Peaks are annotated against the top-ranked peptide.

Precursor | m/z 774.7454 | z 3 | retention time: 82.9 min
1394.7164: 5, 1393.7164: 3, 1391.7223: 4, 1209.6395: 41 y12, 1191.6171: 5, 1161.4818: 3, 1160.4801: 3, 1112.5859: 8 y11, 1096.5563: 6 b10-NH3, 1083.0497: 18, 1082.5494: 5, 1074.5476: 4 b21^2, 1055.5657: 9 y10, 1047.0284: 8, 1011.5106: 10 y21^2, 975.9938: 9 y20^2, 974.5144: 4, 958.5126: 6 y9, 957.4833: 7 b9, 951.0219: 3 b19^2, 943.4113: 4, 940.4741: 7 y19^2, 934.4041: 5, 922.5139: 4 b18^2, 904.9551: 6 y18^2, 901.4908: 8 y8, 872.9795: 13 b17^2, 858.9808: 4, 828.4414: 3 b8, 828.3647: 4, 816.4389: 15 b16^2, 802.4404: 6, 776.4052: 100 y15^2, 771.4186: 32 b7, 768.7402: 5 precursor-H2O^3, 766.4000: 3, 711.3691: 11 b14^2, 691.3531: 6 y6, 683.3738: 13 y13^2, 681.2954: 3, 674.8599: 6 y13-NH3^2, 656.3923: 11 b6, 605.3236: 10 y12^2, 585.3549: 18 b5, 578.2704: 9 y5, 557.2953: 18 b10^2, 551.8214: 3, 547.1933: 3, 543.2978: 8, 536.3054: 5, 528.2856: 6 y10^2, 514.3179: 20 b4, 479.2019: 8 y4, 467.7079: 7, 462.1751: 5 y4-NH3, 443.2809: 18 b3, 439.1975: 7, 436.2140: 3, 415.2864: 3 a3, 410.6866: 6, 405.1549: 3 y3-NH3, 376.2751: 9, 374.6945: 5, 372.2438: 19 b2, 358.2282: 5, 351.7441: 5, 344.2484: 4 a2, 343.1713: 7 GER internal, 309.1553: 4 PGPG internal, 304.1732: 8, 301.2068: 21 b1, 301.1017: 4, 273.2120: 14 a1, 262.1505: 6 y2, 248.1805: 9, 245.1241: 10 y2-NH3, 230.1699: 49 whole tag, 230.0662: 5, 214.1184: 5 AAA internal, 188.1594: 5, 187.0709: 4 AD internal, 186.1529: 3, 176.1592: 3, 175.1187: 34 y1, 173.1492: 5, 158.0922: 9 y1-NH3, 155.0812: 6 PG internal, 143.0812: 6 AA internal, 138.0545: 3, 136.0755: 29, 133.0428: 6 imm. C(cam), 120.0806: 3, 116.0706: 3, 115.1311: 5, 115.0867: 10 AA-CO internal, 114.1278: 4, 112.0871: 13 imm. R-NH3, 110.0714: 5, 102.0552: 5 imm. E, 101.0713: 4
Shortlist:
1. [TMT6plex]-AAAAAADGERPGPGPLLVGC[Carbamidomethyl]SR, probability 0.99
Formula: C95[13C]4H165N30[15N]O31S | Theoretical neutral mass: 2321.2113 Da | Error: +1.3 ppm | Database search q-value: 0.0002 | Taxon: Mus musculus | Residues whose order the peaks leave open: P15-L16

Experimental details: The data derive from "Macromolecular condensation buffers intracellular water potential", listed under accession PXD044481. The sample was sourced from Mus musculus. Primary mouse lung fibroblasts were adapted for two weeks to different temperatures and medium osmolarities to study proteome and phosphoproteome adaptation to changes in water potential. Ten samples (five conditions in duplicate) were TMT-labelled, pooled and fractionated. Conditions of this sample: material: primary lung fibroblasts; tmt channels: control, hypoosmotic, hyperosmotic, low temperature, high temperature (duplicates) mixed in one run. Digest: trypsin. Instrument used: Q Exactive. Fragmentation used: HCD.